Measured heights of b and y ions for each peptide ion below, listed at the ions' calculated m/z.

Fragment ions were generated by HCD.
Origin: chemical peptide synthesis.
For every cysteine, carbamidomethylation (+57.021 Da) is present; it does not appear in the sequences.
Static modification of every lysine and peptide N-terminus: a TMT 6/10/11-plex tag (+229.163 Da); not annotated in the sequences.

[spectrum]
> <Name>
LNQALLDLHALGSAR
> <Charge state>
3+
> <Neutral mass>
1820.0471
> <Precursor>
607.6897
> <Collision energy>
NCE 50
idx	mass/charge	RA	annotation
1	175.119	0.440	y1
2	246.156	0.070	y2
3	252.150	0.020	y5 2+
4	333.188	0.040	y3
5	343.254	0.480	b1
6	356.198	0.020	y7 2+
7	390.210	0.160	y4
8	457.297	0.690	b2
9	503.294	0.290	y5
10	574.331	0.470	y6
11	585.356	1.000	b3
12	656.393	0.720	b4
13	711.390	0.130	y7
14	769.477	0.210	b5
15	824.474	0.070	y8
16	882.561	0.050	b6
17	939.501	0.030	y9
18	997.588	0.190	b7

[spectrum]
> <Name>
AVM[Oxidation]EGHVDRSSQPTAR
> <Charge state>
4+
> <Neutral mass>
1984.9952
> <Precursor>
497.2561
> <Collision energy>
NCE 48
idx	mass/charge	RA	annotation
1	175.119	0.500	y1
2	222.632	0.040	y4 2+
3	246.156	0.100	y2
4	301.207	0.800	b1
5	330.177	0.060	y6 2+
6	347.204	0.140	y3
7	400.276	1.000	b2
8	414.215	0.010	b9 3+
9	418.550	0.070	y11 3+
10	435.721	0.020	b6 2+
11	444.257	0.480	y4
12	451.744	0.260	y8 2+
13	509.257	0.180	y9 2+
14	542.768	0.010	b8 2+
15	547.311	0.100	b3
16	558.791	0.360	y10 2+
17	572.315	0.040	y5
18	627.321	0.080	y11 2+
19	655.832	0.090	y12 2+
20	659.347	0.080	y6
21	676.354	0.030	b4
22	720.353	0.030	y13 2+
23	733.375	0.040	b5
24	746.379	0.140	y7
25	843.405	0.020	y15 2+

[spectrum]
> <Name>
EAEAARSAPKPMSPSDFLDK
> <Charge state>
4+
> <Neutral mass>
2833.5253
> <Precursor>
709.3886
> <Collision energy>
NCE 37
idx	mass/charge	RA	annotation
1	359.213	0.080	b1
2	376.276	0.600	y1
3	429.238	0.110	b6 2+
4	430.250	0.050	b2
5	472.754	0.040	b7 2+
6	490.621	0.100	b10 3+
7	491.303	0.460	y2
8	508.272	0.040	b8 2+
9	522.972	0.020	b11 3+
10	525.787	0.060	y7 2+
11	559.292	0.140	b3
12	566.652	0.110	b12 3+
13	569.303	0.020	y8 2+
14	595.662	0.220	b13 3+
15	604.387	0.280	y3
16	607.339	0.020	y12 3+
17	628.013	0.040	b14 3+
18	630.330	0.080	b4
19	657.024	0.080	b15 3+
20	683.350	0.010	y10 2+
21	695.366	1.000	b16 3+
22	701.367	0.060	b5
23	735.742	0.030	y16 3+
24	744.389	0.200	b17 3+
25	751.455	0.340	y4
26	759.421	0.110	y17 3+
27	782.084	0.080	b18 3+
28	783.954	0.010	b11 2+
29	820.426	0.210	b19 3+
30	826.114	0.050	y19 3+
31	849.474	0.070	b12 2+
32	857.468	0.020	b6
33	861.979	0.010	y11 2+
34	866.482	0.080	y5
35	910.505	0.080	y12 2+
36	946.024	0.030	y13 2+
37	953.514	0.100	y6
38	985.032	0.050	b15 2+
39	989.540	0.050	y14 2+
40	1015.537	0.020	b8
41	1042.546	0.170	b16 2+
42	1050.567	0.160	y7
43	1116.080	0.040	b17 2+
44	1137.599	0.050	y8
45	1138.627	0.030	y17 2+
46	1172.622	0.020	b18 2+
47	1230.136	0.020	b19 2+
48	1365.692	0.050	y10